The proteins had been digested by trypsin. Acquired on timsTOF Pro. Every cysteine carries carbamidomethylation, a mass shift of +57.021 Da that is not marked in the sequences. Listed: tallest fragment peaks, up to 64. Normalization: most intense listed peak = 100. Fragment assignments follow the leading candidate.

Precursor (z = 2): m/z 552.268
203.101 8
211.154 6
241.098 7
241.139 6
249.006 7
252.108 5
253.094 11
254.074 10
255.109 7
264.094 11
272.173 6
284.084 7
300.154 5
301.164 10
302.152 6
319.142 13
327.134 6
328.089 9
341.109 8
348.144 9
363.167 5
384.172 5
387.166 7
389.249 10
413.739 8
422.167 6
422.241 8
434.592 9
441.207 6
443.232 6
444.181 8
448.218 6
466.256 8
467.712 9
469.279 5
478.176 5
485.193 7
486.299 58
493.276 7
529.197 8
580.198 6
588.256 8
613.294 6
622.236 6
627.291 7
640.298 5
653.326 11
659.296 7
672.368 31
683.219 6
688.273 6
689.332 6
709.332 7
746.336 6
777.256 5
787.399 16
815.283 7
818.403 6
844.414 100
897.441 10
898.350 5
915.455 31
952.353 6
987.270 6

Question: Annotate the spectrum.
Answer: y3 389.249, y4 486.299, y6 672.368, y7 787.399, y8 844.414, y9 915.455, y4-NH3 469.279, y9-H2O 897.441

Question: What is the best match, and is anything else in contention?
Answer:
1) TSAGDGEPITR (0.99)

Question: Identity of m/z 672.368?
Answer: Peak at m/z 672.368, assigned y6: the last 6 residues (GEPITR), charge 1+.

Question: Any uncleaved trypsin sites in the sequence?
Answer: No, none.